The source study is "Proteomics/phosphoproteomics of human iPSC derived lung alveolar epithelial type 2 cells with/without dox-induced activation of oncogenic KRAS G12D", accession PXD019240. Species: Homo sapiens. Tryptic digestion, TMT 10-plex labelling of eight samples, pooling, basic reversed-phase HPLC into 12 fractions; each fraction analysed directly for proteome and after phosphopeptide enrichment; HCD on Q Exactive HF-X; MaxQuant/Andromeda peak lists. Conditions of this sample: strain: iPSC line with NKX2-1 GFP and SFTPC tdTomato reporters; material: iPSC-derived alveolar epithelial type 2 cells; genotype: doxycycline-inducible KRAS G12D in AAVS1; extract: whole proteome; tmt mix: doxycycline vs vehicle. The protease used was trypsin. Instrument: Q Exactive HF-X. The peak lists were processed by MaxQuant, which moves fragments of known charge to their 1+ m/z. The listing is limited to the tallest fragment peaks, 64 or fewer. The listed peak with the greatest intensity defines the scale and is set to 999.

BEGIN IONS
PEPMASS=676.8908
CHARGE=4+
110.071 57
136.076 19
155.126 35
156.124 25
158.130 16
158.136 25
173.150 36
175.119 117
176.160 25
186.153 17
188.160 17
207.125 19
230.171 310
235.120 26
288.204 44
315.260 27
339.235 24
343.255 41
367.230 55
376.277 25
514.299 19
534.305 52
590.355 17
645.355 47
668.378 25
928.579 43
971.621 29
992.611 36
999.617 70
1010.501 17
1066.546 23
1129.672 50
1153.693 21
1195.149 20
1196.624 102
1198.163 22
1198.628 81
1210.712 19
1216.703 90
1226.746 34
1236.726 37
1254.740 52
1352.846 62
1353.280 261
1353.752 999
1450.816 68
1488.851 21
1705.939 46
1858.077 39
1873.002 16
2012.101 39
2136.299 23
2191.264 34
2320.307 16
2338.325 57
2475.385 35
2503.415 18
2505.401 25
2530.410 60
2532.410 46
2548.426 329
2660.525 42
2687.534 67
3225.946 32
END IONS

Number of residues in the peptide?
The peptide is 18 residues long.

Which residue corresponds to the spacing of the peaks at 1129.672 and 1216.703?
The match is serine (S): gap 87.031, residue mass 87.032.

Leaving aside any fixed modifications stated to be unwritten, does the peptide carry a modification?
Yep: a TMT 6/10/11-plex tag on the N-terminus, a TMT 6/10/11-plex tag on K4 and a TMT 6/10/11-plex tag on K14.

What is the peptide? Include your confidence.
#1 (tmt)-HFGK(tmt)APGTPHSHTK(tmt)PYVR | 99%

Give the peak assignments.
imm(H) = 110.071 | imm(Y) = 136.076 | y1 = 175.119 | PH-28 internal = 207.125 | cleaved tag = 230.171 | PH internal = 235.120 | a1 = 339.235 | b1 = 367.230 | b2 = 514.299 | y4 = 534.305 | y9-18^2 = 668.378 | b4 = 928.579 | a5 = 971.621 | y6 = 992.611 | b5 = 999.617 | y7 = 1129.672 | b7 = 1153.693 | y8 = 1216.703 | a8 = 1226.746 | b8-18 = 1236.726 | b8 = 1254.740 | y9 = 1353.752 | y10 = 1450.816 | b10 = 1488.851 | y13 = 1705.939 | y16 = 2191.264 | y17-18 = 2320.307 | y17 = 2338.325

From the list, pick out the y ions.
y1, y4, y6, y7, y8, y9, y10, y13, y16 and y17.

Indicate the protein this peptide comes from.
Large ribosomal subunit protein eL18 (RPL18, Q07020), residues 151 to 168.